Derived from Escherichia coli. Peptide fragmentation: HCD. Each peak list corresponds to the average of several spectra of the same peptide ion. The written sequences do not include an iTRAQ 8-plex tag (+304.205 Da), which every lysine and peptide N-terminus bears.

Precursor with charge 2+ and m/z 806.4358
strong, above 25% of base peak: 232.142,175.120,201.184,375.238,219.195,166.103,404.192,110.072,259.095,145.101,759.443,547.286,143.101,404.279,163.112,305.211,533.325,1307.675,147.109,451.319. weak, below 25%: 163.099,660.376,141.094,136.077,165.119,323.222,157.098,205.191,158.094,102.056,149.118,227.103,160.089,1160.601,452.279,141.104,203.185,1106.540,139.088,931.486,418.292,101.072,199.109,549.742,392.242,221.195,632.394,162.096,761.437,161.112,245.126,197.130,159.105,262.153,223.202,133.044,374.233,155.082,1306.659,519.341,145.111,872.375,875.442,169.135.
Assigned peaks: {"y(2)": 232.142, "y(1)": 175.120, "y(4)": 404.192, "intact tag": 305.211, "y(1)-NH3": 158.094, "y(12)": 1160.601}
Candidates, best first:
* FTALTVVGDGN[+0.9840]GR, probability 90%
PTMs: deamidation on N11; Intensity explained: 20%; Cleavages seen: 4 of 12; Order taken from the database: T2-D9, G10-N11